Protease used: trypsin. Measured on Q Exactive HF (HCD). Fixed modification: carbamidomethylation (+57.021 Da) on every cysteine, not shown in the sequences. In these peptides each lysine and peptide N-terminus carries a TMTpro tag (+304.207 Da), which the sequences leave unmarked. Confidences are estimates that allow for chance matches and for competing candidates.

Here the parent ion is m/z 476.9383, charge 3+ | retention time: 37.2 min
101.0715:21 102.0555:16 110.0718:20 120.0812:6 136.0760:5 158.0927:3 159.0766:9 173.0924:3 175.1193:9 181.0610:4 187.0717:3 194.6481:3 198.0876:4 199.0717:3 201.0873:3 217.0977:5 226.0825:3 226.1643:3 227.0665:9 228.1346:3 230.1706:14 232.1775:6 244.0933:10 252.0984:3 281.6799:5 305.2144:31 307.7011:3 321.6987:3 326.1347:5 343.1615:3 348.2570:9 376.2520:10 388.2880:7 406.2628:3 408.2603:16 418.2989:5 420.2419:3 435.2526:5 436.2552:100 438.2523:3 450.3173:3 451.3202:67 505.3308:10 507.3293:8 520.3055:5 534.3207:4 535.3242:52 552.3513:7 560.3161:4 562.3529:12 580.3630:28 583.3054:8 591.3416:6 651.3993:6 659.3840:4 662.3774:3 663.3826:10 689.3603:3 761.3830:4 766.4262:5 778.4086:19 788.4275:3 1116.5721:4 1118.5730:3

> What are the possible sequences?
MVQDAEK (near certain)

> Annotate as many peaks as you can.
imm(Q) at 101.07 | imm(E) at 102.06 | int DA-CO at 159.08 | int AE-CO at 173.09 | int DA at 187.07 | int AE at 201.09 | y(1)(2+) at 226.16 | int VQ at 228.13 | int QD at 244.09 | y(2)-H2O(2+) at 281.68 | whole tag at 305.21 | int VQD at 343.16 | a(1) at 408.26 | b(1) at 436.26 | y(1) at 451.32 | a(2) at 507.33 | b(2) at 535.32 | y(2)-H2O at 562.35 | y(2) at 580.36 | y(3) at 651.40 | b(3) at 663.38 | b(4)-NH3 at 761.38 | y(4) at 766.43 | b(4) at 778.41

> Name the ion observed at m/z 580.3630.
m/z 580.3630 is labelled y(2), which refers to the last 2 residues (EK), charge 1+.